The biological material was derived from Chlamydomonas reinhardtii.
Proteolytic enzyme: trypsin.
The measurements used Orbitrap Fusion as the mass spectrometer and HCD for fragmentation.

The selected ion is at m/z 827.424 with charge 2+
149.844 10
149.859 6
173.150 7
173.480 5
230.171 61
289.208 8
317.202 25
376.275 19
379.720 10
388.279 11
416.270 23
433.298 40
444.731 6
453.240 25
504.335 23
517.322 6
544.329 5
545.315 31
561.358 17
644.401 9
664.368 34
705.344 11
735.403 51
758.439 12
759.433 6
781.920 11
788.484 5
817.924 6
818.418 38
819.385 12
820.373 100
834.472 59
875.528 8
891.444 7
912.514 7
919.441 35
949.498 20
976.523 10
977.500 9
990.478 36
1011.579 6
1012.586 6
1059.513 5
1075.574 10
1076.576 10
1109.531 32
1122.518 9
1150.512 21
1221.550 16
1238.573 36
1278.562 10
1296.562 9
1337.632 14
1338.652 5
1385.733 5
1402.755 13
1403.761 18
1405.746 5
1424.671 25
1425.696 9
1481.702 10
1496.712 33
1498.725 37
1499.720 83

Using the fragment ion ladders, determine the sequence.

The neutral mass calculated from the precursor m/z 827.424 and charge 2+ is 1652.833 Da.

y series | from C-terminus | start H2O + H+ (19.018):
y1 376.275: +357.257 = K(+229.16)
y2 433.298: +57.023 = G
y3 504.335: +71.037 = A
y4 664.368: +160.033 = C(+57.02)
y5 735.403: +71.035 = A
y6 834.472: +99.069 = V
y7 949.498: +115.026 = D
y8 1109.531: +160.033 = C(+57.02)
y9 1238.573: +129.042 = E
y10 1337.632: +99.059 = V
Difference between MH+ and the last y ion: 316.21 = S with the terminal +229.16

For the b series, read from the N-terminus and start from a proton (1.007):
b1 317.202: +316.195 = S with the terminal +229.16
b2 416.270: +99.068 = V
b3 545.315: +129.045 = E
b4 705.344: +160.029 = C(+57.02)
b5 820.373: +115.029 = D
b6 919.441: +99.068 = V
b7 990.478: +71.037 = A
b8 1150.512: +160.034 = C(+57.02)
b9 1221.550: +71.038 = A
b10 1278.562: +57.012 = G
Remaining mass between the last b ion and MH+ - H2O: 357.27 = K(+229.16)

Peptide: (+229.16)-SVEC(+57.02)DVAC(+57.02)AGK(+229.16) | calculated mass: 1652.827 Da.

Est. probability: 0.99
Peak assignments: {"cleaved tag": 230.171, "a1": 289.208, "b1": 317.202, "y1": 376.275, "a2": 388.279, "b2": 416.270, "y2": 433.298, "y3": 504.335, "a3": 517.322, "b3": 545.315, "y4": 664.368, "b4": 705.344, "y5": 735.403, "prec-H2O^2": 818.418, "b5": 820.373, "y6": 834.472, "a6": 891.444, "b6": 919.441, "y7": 949.498, "b7": 990.478, "y8": 1109.531, "a8": 1122.518, "b8": 1150.512, "b9": 1221.550, "y9": 1238.573, "b10": 1278.562, "y10": 1337.632}